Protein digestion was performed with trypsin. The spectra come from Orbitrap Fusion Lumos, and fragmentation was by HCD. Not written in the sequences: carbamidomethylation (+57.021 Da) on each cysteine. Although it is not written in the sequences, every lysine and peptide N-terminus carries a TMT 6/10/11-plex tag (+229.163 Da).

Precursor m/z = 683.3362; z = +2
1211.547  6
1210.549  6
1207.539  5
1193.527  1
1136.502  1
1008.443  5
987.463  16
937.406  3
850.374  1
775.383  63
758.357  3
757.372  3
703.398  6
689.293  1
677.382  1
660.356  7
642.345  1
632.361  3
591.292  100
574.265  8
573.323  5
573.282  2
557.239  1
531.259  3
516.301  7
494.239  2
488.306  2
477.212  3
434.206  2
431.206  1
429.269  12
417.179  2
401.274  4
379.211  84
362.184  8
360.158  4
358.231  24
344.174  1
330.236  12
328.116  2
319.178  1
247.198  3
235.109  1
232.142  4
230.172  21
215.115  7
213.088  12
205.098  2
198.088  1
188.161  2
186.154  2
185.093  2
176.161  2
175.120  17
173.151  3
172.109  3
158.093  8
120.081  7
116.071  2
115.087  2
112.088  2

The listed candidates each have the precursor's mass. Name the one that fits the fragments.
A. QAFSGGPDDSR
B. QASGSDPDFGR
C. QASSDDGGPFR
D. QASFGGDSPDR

Answer B: QASGSDPDFGR.

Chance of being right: 99%
Marked peaks: y5 = 591.292; y3 = 379.211; b6 = 775.383; b1 = 358.231; tag ion = 230.172; y1 = 175.120; b8 = 987.463; a1 = 330.236; int DP = 213.088; b2 = 429.269; y3-NH3 = 362.184; y1-NH3 = 158.093; y5-NH3 = 574.265; immonium F = 120.081; b3 = 516.301; y2-NH3 = 215.115; b5 = 660.356; y10 = 1008.443; b4 = 573.323; int PDF = 360.158; y2 = 232.142; a2 = 401.274; a5 = 632.361; b6-H2O = 757.372; y4-NH3 = 477.212; y9 = 937.406; b6-NH3 = 758.357; int DP-CO = 185.093; a3 = 488.306; int FG = 205.098; y4 = 494.239; int DPD = 328.116; y8-NH3++ = 417.179; immonium R-NH3 = 112.088; y5-H2O = 573.282; y8 = 850.374; b5-H2O = 642.345; y6-NH3 = 689.293